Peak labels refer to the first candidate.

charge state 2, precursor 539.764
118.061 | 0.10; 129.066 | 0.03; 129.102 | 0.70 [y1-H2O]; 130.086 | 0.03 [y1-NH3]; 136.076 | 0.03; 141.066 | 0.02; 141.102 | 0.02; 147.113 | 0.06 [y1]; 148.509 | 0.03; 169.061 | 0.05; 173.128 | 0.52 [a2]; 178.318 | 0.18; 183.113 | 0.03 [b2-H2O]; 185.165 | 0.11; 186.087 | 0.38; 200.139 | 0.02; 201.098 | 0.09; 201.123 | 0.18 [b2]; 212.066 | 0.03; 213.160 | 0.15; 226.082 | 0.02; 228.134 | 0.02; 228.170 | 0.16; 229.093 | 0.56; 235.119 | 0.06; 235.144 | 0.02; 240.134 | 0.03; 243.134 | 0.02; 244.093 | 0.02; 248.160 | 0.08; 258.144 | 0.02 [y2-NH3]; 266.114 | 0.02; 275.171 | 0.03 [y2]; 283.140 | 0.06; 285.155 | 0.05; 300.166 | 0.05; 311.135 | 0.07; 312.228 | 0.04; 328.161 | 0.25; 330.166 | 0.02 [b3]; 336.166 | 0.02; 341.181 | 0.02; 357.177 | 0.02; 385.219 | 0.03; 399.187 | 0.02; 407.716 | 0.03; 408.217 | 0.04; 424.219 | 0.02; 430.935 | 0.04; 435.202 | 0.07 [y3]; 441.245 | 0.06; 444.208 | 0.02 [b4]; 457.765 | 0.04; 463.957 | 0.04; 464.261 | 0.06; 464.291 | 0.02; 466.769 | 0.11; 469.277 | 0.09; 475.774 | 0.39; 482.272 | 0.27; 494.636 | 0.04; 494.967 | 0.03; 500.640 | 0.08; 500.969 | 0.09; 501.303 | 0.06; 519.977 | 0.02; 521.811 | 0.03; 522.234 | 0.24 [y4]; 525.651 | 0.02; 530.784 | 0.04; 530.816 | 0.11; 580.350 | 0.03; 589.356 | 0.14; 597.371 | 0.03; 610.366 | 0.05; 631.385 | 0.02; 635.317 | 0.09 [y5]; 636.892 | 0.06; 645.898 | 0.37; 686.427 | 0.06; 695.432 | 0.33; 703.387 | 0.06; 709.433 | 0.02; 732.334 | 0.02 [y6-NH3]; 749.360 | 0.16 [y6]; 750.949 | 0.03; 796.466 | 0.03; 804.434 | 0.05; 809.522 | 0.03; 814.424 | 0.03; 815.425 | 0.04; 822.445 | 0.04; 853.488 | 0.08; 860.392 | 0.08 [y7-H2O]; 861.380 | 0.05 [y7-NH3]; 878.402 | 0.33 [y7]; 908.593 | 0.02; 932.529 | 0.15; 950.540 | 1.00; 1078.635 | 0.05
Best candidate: SLENISC(+57.02)QK [tentative, 50%]; SLENLSC(+57.02)QK [tentative, 50%]
The sequence fits with Ile and with Leu.
Neutral mass: 1077.513 Da

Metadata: Sample details: organism: Homo sapiens; method: Orbitrap Fusion Lumos, trypsin digest, EThcD. The peptides come from proteins digested with trypsin. Spectra were acquired by HCD fragmentation.